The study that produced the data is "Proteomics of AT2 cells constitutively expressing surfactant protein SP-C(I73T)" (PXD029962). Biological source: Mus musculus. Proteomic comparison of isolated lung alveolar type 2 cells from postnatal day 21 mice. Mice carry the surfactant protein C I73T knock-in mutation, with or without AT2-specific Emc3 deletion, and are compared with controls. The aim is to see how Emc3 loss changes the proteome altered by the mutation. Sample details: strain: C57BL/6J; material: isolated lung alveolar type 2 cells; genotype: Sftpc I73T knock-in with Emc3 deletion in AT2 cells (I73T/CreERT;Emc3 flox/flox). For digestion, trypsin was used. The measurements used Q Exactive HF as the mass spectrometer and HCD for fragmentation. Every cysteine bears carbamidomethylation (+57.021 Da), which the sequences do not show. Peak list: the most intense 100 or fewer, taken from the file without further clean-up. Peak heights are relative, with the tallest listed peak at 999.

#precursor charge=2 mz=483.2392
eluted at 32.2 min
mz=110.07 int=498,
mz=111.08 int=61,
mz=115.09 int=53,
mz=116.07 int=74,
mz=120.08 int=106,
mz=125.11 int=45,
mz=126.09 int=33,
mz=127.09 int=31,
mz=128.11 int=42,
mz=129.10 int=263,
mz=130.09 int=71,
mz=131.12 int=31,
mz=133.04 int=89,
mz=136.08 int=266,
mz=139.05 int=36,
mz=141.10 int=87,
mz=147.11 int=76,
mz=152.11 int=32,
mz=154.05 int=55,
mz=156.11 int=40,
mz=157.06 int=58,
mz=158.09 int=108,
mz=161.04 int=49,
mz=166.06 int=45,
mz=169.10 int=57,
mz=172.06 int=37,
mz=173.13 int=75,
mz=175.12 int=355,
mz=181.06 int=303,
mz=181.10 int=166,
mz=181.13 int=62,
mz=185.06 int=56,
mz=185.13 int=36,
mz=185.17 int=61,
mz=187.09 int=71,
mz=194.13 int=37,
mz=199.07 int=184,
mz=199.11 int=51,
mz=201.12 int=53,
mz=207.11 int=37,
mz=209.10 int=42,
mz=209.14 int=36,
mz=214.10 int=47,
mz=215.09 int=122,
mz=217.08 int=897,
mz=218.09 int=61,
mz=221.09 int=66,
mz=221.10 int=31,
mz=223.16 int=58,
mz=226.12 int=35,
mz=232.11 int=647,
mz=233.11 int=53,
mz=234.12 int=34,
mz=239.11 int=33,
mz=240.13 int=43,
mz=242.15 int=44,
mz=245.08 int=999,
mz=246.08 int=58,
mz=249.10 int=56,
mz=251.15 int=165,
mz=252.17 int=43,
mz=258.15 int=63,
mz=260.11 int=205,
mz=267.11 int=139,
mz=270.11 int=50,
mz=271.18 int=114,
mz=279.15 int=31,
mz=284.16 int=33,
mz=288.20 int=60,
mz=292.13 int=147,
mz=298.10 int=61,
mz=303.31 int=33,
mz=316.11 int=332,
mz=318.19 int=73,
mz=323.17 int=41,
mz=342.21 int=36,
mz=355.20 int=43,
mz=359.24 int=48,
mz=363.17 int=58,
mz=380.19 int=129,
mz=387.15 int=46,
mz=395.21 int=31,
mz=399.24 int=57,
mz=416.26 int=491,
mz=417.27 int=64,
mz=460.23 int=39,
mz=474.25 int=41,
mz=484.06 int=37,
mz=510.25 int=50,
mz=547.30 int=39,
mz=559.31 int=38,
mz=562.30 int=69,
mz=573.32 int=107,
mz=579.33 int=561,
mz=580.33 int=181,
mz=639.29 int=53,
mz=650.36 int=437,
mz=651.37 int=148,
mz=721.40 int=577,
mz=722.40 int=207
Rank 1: DEAAYGALR, probability 0.99
Mods: none
Chemical formula: C41H64N12O15
Matched intensity: 53%
Protein: Proteasome activator complex subunit 2 (Psme2, P97372)
Residues: 195-203
Taxon: Mus musculus
Order taken from the database: D1-E2
Labelled peaks: b2 = 245.08, a2 = 217.08, y7 = 721.40, y5 = 579.33, y4 = 416.26, y6 = 650.36, y1 = 175.12, b3 = 316.11, Y immonium = 136.08, y7 iso1 = 722.40, y5 iso1 = 580.33, y6 iso1 = 651.37, int AYG = 292.13, y2-NH3 = 271.18, y1-NH3 = 158.09, y5-NH3 = 562.30, int YG = 221.09, y4 iso1 = 417.27, a2 iso1 = 218.09, b3-H2O = 298.10, y2 = 288.20, int AAYG = 363.17, b2 iso1 = 246.08, y4-NH3 = 399.24, y3 = 359.24, b4 = 387.15, int GAL = 242.15, y3-NH3 = 342.21, int AL = 185.13